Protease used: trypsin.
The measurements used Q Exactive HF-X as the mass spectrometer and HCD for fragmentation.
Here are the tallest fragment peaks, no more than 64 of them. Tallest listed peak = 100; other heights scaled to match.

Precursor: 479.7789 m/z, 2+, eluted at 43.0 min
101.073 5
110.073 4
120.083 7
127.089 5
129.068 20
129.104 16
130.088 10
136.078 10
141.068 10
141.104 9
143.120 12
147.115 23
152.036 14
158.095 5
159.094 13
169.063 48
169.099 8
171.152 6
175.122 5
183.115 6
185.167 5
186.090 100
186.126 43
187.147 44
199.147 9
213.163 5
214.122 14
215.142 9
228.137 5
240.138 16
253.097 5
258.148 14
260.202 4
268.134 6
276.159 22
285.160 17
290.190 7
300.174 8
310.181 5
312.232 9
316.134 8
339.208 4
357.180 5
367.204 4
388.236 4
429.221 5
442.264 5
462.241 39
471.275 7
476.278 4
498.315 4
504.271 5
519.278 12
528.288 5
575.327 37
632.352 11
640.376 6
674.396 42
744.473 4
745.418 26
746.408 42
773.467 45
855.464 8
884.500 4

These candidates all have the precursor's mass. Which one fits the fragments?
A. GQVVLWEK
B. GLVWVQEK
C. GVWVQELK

The answer is A. Looking at matched b and y ions, we get 8 for A, 2 for B and 2 for C.

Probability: 0.99
Ion assignments:
* 101.073 = imm Q
* 129.104 = y1-H2O
* 130.088 = y1-NH3
* 147.115 = y1
* 158.095 = a2
* 159.094 = imm W
* 169.063 = b2-NH3
* 171.152 = int(VV-CO)
* 185.167 = int(VL-CO)
* 186.090 = b2
* 199.147 = int(VV)
* 213.163 = int(VL)
* 228.137 = int(QV)
* 258.148 = y2-H2O
* 268.134 = b3-NH3
* 276.159 = y2
* 285.160 = b3
* 300.174 = int(LW)
* 312.232 = int(VVL)
* 316.134 = int(WE)
* 367.204 = b4-NH3
* 429.221 = int(LWE)
* 442.264 = y7-H2O²⁺
* 462.241 = y3
* 498.315 = int(VVLW)
* 528.288 = int(VLWE)
* 575.327 = y4
* 674.396 = y5
* 773.467 = y6
* 884.500 = y7-NH3